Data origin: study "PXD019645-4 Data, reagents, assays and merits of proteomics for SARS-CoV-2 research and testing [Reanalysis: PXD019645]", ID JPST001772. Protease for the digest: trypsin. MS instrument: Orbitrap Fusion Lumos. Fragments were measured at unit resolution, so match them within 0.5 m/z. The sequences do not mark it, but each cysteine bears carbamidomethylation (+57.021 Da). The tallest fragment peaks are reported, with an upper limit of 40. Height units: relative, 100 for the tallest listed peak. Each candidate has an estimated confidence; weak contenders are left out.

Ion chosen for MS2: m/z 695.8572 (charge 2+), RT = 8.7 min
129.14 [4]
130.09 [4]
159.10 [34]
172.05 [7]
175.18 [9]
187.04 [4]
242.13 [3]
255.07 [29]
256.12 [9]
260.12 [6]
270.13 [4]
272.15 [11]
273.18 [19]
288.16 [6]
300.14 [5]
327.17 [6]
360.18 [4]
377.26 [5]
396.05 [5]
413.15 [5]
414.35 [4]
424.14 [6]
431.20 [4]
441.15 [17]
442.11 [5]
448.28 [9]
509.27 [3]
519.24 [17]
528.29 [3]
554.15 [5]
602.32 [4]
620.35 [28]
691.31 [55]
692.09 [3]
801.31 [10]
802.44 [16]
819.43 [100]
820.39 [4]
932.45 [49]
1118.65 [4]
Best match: NGTWLQATAATTR, high
Modified residues: none | Molecular formula: C59H95N19O20 | Mass error: -0.2 ppm | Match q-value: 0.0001
Matched peaks:
  819.43 y8
  691.31 y7
  932.45 y9
  159.10 Imm-W
  255.07 b3-H2O
  620.35 y6
  273.18 b3
  519.24 y5
  441.15 b4-H2O
  802.44 y8-NH3
  175.18 y1
  448.28 y4
  172.05 b2
  554.15 b5-H2O
  377.26 y3
  360.18 y3-NH3
  602.32 y6-H2O
  1118.65 y10
  820.39 y8 M+1